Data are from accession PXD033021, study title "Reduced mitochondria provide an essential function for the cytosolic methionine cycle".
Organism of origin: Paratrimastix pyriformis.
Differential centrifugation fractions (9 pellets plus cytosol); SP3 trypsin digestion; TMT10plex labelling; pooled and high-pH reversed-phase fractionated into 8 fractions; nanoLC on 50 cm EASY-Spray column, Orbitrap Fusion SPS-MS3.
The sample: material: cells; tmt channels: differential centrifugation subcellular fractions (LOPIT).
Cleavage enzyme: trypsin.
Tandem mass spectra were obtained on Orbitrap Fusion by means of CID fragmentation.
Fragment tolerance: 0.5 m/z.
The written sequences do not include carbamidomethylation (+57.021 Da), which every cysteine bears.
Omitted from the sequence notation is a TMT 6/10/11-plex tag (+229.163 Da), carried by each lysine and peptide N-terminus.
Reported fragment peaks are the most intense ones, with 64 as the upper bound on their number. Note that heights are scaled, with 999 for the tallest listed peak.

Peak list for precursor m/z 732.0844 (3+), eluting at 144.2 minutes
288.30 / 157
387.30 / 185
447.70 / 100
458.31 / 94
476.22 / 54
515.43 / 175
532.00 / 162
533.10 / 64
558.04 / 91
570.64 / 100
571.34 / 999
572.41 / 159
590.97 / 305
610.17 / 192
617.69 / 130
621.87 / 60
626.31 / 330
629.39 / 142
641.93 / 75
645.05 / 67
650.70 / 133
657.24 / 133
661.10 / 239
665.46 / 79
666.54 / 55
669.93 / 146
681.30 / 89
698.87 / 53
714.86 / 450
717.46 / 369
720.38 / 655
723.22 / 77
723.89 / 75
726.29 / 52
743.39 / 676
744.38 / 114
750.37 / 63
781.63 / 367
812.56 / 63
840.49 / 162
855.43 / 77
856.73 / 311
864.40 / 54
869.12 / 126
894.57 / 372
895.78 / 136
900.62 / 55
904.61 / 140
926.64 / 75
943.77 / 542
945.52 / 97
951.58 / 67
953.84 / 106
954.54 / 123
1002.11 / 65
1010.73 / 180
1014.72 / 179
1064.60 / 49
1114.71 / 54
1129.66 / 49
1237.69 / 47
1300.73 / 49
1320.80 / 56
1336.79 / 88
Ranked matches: {"DLIPLLGNDASINNGAVLR": "very strong"}
Mods: only the fixed ones
Theoretical neutral mass: 2193.2320 Da
Explained intensity: 66%
Cleavages seen: 14 of 18
From protein: EIF5-mimic protein (PAPYR_8504, A0ABQ8UFZ7)
Residues the ladder does not order: D1-I3, P4-L5, G15-A16
Peaks accounted for: {"288.30": "y2", "387.30": "y3", "458.31": "y4 or b2", "515.43": "y5", "571.34": "b3", "572.41": "b3 iso1", "590.97": "b9^2+", "617.69": "b10-H2O^2+", "626.31": "b10^2+", "629.39": "y6", "641.93": "y13-H2O^2+", "650.70": "y13^2+ or b4-H2O", "661.10": "b11-H2O^2+", "669.93": "b11^2+", "717.46": "b12-H2O^2+", "743.39": "y7", "744.38": "y7 iso1", "781.63": "b5", "812.56": "y16^2+", "840.49": "b14^2+", "856.73": "y8", "869.12": "y17^2+ or b15^2+", "894.57": "b6", "904.61": "b16^2+", "926.64": "y9-NH3", "943.77": "y9", "951.58": "b7", "1010.73": "b18^2+", "1014.72": "y10", "1129.66": "y11", "1300.73": "y13", "1320.80": "b11-H2O"}